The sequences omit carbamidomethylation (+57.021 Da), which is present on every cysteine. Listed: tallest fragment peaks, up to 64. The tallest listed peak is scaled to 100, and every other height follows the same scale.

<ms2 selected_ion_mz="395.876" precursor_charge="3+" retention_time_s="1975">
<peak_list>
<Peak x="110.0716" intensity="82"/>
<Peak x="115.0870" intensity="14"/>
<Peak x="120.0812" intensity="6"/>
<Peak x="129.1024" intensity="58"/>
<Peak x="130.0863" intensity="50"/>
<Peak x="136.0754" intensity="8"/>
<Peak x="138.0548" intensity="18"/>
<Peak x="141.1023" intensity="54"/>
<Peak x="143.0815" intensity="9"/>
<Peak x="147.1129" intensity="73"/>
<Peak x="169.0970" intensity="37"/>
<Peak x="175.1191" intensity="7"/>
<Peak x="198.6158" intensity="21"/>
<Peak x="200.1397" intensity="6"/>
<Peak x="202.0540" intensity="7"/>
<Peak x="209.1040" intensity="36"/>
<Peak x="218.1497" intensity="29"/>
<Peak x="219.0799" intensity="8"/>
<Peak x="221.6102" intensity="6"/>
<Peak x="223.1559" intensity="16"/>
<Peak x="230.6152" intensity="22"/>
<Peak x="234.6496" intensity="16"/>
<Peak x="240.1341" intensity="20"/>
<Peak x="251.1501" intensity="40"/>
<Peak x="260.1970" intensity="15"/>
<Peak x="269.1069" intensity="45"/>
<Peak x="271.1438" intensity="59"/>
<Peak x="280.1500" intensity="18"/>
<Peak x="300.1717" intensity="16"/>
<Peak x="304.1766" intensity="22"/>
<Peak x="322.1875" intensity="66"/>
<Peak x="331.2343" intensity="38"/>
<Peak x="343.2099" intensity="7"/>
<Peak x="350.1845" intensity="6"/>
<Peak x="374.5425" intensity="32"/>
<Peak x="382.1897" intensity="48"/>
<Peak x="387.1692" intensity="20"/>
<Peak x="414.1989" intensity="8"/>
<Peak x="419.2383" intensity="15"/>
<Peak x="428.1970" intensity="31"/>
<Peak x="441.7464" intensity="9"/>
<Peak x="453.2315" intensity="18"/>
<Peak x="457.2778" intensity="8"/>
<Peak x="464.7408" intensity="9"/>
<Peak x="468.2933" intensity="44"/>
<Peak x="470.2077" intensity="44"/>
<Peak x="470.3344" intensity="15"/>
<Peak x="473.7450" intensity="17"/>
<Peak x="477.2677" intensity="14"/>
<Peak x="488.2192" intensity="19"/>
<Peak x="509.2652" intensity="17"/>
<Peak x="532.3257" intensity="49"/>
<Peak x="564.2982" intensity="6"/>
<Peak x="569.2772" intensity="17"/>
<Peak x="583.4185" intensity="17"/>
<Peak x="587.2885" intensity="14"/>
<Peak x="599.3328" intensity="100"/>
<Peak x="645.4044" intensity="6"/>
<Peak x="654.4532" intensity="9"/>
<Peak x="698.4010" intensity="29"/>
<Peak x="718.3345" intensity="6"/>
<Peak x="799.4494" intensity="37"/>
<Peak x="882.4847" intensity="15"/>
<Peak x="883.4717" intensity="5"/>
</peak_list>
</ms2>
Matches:
- PAAM(+15.99)TVMHLAK, probability 0.99
Modifications: oxidation on M4; Chemical formula: C51H88N14O14S2; Source protein: Polycomb group RING finger protein 2 (PCGF2, P35227)
Peak labels: 147.1129 -> y1 | 218.1497 -> y2 | 331.2343 -> y3 | 468.2933 -> y4 | 234.6496 -> y4^2+ | 599.3328 -> y5 | 300.1717 -> y5^2+ | 698.4010 -> y6 | 799.4494 -> y7 | 473.7450 -> y8^2+ | 509.2652 -> y9^2+ | 169.0970 -> b2 | 240.1341 -> b3 | 387.1692 -> b4 | 488.2192 -> b5 | 587.2885 -> b6 | 428.1970 -> b8^2+ | 129.1024 -> y1-H2O | 130.0863 -> y1-NH3 | 200.1397 -> y2-H2O | 882.4847 -> y8-CH4SO | 441.7464 -> y8-CH4SO^2+ | 464.7408 -> y8-H2O^2+ | 477.2677 -> y9-CH4SO^2+ | 470.2077 -> b5-H2O | 569.2772 -> b6-H2O | 141.1023 -> a2 | 374.5425 -> prec-CH4SO^3+ | 115.0870 -> int. AA-CO | 143.0815 -> int. AA | 219.0799 -> int. AM(+15.99) | 223.1559 -> int. HL-CO | 251.1501 -> int. HL | 269.1069 -> int. MH | 322.1875 -> int. HLA | 382.1897 -> int. MHL | 453.2315 -> int. MHLA | 110.0716 -> H immonium

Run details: Material from Homo sapiens was analysed. Fragmentation by HCD.